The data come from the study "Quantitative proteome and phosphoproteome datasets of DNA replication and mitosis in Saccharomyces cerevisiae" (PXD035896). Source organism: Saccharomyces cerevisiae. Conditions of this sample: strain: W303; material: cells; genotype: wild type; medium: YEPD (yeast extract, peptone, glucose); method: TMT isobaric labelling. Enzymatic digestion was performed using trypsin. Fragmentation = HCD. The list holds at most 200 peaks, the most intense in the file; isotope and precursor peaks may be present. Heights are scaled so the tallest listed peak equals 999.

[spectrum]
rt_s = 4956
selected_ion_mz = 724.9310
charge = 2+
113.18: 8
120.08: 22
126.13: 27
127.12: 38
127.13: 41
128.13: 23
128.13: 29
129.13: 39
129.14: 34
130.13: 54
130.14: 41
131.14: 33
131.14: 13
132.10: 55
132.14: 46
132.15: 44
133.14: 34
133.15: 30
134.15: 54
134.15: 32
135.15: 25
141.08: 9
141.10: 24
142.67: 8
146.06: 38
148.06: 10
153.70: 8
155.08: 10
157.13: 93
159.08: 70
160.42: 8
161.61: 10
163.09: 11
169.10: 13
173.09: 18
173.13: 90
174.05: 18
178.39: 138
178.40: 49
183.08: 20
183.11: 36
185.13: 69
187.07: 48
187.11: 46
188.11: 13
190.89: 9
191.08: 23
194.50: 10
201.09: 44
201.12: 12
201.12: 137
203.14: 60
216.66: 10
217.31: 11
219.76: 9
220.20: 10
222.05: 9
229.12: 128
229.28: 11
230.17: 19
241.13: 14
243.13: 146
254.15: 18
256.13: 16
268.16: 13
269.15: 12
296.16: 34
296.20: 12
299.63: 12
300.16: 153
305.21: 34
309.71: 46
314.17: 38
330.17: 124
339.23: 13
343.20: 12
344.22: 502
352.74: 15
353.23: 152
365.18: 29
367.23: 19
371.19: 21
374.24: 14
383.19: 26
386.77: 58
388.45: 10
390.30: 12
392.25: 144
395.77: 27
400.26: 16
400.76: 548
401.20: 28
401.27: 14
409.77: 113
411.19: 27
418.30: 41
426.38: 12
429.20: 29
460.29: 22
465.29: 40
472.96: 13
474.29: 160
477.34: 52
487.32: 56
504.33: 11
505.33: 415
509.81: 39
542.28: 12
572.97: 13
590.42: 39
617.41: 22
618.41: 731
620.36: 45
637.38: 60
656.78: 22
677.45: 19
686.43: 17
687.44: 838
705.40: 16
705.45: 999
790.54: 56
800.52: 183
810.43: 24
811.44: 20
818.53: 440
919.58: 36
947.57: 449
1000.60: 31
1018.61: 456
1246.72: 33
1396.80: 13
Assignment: [TMTpro]-SIISLEALDAI (prob. 0.99)
Mods: a TMTpro tag on the N-terminus; Chemical formula: C59[13C]7H114N12[15N]2O21; Monoisotopic mass: 1447.8459 Da; Explained intensity: 69%; Cleavages seen: 8 of 10; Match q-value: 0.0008; Order taken from the database: L8-D9, A10-I11
Ion assignments: reporter (126.13) | reporter (127.12) | reporter (127.13) | reporter (128.13) | reporter (128.13) | reporter (129.13) | reporter (129.14) | reporter (130.13) | reporter (130.14) | reporter (131.14) | reporter (131.14) | reporter (132.14) | reporter (132.15) | reporter (133.14) | reporter (133.15) | reporter (134.15) | reporter (134.15) | reporter (135.15) | internal DA-CO (159.08) | internal EA-CO (173.09) | internal IS-CO (173.13) | internal EA-H2O (183.08) | internal IS-H2O (183.11) | y2-H2O (185.13) | internal DA (187.07) | internal EA (201.09) | internal IS (201.12) | y2 (203.14) | internal LD (229.12) | internal LE (243.13) | internal LEA-H2O (296.16) | y3-H2O (300.16) | tag ion (305.21) | internal LEA (314.17) | internal SLE (330.17) | internal ALDA (371.19) | b1 (392.25) | internal SLEA (401.20) | internal EALD (429.20) | a2 (477.34) | b2-H2O (487.32) | b2 (505.33) | a3 (590.42) | b3 (618.41) | a4 (677.45) | b4-H2O (687.44) | b4 (705.45) | a5 (790.54) | b5-H2O (800.52) | b5 (818.53) | a6 (919.58) | b6 (947.57) | b7-H2O (1000.60) | b7 (1018.61) | b9 (1246.72)